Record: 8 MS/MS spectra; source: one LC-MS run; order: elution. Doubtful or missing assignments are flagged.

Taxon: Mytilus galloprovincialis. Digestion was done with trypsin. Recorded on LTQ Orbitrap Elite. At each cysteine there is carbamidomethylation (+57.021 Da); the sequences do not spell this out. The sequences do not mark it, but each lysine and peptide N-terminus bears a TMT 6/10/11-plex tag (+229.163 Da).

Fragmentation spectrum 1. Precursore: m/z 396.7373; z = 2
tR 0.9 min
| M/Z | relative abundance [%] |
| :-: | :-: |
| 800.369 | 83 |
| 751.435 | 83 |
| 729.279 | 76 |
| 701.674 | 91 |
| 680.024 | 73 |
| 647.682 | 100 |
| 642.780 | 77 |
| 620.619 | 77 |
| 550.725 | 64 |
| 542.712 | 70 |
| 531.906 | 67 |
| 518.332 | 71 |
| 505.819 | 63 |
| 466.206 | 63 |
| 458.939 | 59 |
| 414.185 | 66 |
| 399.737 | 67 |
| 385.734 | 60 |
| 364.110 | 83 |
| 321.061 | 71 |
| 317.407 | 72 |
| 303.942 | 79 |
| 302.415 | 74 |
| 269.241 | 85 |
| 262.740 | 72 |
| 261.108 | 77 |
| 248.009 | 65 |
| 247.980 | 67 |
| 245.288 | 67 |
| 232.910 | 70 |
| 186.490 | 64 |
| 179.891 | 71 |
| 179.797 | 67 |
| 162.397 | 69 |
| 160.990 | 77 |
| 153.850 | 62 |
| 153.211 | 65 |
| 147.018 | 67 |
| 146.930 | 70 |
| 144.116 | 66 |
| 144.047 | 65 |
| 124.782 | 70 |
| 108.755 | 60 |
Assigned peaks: -
Best match: no reliable match
Observed mass: 791.460 Da

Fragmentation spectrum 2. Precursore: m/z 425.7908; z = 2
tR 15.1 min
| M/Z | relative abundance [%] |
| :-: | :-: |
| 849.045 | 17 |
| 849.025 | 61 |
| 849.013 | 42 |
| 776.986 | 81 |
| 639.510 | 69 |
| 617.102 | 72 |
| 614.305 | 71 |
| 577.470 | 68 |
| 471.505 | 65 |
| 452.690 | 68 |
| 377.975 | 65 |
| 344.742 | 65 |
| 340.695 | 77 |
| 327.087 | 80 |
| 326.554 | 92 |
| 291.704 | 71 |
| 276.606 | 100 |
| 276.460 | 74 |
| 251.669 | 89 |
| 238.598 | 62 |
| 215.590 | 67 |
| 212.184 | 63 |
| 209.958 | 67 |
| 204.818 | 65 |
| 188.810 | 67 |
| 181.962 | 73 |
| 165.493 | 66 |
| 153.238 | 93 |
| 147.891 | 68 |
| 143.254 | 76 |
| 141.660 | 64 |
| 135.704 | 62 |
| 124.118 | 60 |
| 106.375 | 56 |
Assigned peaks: -
Best match: no reliable match
Observed mass: 849.567 Da

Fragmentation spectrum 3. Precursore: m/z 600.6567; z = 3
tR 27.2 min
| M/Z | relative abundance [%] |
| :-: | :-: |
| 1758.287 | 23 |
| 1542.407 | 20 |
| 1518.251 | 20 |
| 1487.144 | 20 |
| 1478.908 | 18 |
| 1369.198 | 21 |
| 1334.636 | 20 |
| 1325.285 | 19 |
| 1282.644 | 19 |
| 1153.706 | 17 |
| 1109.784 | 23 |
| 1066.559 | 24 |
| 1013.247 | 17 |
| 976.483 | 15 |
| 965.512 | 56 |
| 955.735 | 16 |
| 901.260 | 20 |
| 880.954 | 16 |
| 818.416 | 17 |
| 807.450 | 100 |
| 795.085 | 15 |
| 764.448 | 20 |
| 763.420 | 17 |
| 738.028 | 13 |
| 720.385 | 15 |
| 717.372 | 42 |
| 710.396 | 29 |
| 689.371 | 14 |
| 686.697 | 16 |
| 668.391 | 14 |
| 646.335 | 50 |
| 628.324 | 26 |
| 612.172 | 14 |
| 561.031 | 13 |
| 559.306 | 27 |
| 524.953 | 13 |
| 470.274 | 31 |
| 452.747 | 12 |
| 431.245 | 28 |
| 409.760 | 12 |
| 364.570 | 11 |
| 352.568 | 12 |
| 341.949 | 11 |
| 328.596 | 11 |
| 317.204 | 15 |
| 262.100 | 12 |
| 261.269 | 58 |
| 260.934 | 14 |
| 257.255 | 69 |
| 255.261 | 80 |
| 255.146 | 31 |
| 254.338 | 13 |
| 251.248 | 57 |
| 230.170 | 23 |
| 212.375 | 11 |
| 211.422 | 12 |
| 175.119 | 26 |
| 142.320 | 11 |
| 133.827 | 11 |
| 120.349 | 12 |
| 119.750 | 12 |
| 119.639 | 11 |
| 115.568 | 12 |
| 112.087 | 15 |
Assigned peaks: 112.087 imm. R-NH3, 175.119 y1+, 230.170 cleaved tag, 255.146 y2-NH3+, 317.204 b1+, 431.245 b3+, 470.274 y4+, 559.306 b4+, 628.324 b5-H2O+, 646.335 b5+, 710.396 y6-NH3+, 717.372 b6+, 807.450 y7-NH3+, 818.416 b7+, 965.512 y9-NH3+, 976.483 b9+, 1066.559 y10-NH3+
Best match: SGGQSATGTPTRPTPR (confident)
Molecular formula: C71[13C]4H127N24[15N]O26
Mass error: -0.3 ppm
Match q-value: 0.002
Source protein: CDV3-like protein (MGAL_10B034411, A0A8B6FRT1)
Observed mass: 1798.948 Da
Order not fixed by the main ion series: G8-T9, P10-R12, P13-P15

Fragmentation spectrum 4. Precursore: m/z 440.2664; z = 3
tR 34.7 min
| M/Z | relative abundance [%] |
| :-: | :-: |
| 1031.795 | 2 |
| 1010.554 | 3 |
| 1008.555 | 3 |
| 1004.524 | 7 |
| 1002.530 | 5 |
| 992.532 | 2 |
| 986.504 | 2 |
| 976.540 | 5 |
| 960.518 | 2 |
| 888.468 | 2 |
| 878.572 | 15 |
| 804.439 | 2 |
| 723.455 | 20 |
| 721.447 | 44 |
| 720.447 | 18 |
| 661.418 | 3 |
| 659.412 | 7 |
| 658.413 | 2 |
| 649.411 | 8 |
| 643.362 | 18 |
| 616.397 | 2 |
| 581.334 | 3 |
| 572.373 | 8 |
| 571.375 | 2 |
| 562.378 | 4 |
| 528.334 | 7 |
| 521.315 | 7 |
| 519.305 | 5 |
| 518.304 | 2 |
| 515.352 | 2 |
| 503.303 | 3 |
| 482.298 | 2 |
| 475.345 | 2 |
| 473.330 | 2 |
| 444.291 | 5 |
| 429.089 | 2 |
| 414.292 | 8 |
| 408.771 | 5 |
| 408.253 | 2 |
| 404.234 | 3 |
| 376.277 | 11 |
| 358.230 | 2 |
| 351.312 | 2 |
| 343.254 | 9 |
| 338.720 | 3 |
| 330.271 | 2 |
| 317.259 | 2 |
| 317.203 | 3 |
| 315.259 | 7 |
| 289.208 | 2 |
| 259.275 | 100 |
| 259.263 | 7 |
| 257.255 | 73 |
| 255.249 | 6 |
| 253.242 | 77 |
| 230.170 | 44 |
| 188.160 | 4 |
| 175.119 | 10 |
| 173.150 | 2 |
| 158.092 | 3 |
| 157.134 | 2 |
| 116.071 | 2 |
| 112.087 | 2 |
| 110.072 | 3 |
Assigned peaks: 112.087 imm. R-NH3, 158.092 y1-NH3+, 175.119 y1+, 230.170 cleaved tag, 315.259 a1+, 338.720 y4++, 343.254 b1+, 414.292 b2+, 515.352 y2-NH3+, 528.334 b3+, 572.373 y3-NH3+, 643.362 b4+, 888.468 y6-NH3+, 976.540 y7+
Best match: IANDSGKR (likely)
Observed mass: 1317.777 Da

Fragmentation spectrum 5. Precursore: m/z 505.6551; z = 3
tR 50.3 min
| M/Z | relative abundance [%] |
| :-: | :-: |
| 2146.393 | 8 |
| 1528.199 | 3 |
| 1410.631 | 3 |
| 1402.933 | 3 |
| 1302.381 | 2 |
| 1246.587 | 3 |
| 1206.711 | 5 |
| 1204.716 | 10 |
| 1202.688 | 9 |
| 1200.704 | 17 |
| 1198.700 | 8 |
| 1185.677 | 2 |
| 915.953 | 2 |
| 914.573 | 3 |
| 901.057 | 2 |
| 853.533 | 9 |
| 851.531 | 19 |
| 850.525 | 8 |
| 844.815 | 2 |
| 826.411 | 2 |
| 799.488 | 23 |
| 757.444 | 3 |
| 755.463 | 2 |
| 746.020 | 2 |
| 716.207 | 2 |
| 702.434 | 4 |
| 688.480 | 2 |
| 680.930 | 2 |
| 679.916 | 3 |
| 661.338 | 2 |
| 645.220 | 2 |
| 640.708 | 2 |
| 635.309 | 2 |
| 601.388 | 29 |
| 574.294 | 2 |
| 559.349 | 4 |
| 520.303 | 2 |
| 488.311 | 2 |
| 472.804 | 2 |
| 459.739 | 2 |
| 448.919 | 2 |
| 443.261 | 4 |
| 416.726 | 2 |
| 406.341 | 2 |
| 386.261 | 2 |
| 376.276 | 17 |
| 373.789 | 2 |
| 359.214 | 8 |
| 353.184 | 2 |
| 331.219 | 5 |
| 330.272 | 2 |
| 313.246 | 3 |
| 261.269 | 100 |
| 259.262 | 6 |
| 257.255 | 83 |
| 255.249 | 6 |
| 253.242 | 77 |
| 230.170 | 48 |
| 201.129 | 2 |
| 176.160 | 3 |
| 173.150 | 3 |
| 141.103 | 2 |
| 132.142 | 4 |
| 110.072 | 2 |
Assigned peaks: 230.170 cleaved tag, 331.219 a1+, 359.214 b1+, 376.276 y1+, 601.388 y3+, 688.480 a2+, 702.434 y4+, 799.488 y5+, 914.573 b4+
Best match: EKPTPQK (probable)
Molecular formula: C60[13C]12H122N13[15N]3O18
Mass error: -0.1 ppm
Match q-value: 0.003
Source protein: Protein DEK (MGAL_10B037649, A0A8B6DCF7)
Observed mass: 1513.943 Da
Order not fixed by the main ion series: P5-Q6

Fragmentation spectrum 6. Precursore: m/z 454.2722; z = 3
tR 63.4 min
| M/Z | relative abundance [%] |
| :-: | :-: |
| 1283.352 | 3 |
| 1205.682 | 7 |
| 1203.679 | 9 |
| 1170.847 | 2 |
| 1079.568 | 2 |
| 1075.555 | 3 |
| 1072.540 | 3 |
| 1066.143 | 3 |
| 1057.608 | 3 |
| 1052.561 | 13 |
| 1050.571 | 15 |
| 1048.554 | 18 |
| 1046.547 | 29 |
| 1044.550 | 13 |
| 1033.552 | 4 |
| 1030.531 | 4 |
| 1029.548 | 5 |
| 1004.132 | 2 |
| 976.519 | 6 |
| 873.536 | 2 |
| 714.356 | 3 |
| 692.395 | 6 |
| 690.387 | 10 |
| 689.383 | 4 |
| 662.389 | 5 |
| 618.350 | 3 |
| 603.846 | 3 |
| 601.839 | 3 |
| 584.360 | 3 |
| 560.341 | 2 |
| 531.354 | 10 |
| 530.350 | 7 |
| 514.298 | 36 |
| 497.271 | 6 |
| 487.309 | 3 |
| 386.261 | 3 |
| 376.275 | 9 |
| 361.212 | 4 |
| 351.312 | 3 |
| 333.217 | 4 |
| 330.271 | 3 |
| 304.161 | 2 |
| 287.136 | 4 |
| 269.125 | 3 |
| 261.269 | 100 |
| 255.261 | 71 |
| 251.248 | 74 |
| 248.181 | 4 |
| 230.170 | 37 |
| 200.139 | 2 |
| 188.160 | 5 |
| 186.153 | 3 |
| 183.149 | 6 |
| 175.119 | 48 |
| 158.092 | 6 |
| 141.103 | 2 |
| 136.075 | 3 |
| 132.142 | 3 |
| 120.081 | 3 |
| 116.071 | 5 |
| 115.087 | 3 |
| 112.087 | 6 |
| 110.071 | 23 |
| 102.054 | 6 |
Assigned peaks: 102.054 imm. E, 112.087 imm. R-NH3, 158.092 y1-NH3+, 175.119 y1+, 230.170 cleaved tag, 287.136 y2-NH3+, 304.161 y2+, 333.217 a1+, 361.212 b1+, 497.271 y4-NH3+, 514.298 y4+
Best match: MKEPLER (likely)
Observed mass: 1359.795 Da

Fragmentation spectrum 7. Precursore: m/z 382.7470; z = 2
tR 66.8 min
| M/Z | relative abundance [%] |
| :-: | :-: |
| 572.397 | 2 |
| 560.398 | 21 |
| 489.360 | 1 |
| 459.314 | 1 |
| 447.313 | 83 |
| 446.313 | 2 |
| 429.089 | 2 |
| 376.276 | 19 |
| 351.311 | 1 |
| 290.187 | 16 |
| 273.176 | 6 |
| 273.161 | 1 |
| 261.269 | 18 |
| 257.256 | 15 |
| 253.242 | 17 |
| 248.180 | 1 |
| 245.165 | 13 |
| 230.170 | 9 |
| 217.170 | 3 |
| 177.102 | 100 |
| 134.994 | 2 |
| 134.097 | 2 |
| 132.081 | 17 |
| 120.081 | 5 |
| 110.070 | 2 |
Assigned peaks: -
Best match: unassigned
Observed mass: 763.479 Da

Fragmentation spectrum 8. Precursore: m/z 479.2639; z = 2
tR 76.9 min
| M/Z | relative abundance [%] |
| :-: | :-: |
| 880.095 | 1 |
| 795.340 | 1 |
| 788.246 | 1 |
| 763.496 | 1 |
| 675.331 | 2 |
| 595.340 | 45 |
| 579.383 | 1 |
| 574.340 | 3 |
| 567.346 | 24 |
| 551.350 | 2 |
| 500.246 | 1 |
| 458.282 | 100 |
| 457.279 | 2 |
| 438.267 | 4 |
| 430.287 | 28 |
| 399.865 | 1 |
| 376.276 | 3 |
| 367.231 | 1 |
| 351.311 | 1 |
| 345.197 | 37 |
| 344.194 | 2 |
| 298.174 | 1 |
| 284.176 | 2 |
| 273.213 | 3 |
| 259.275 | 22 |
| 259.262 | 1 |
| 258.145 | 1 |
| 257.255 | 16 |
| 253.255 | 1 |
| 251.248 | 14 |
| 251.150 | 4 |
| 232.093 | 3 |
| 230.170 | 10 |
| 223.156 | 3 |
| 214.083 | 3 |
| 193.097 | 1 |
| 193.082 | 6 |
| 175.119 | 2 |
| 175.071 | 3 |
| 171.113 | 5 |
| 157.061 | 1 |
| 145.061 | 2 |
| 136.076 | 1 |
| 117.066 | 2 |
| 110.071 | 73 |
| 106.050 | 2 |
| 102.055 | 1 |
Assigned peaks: 106.050 y1+, 110.071 imm. H, 117.066 internal-GS-CO, 145.061 internal-GS, 171.113 internal-LG, 175.071 y2-H2O+, 193.082 y2+, 223.156 internal-LH-CO, 230.170 cleaved tag, 232.093 y3-H2O+, 251.150 internal-LH, 258.145 internal-LGS, 345.197 b1+, 430.287 a2+, 458.282 b2+, 500.246 y5+, 567.346 a3+, 595.340 b3+
Best match: DLHLGSS (unlikely)
Observed mass: 956.513 Da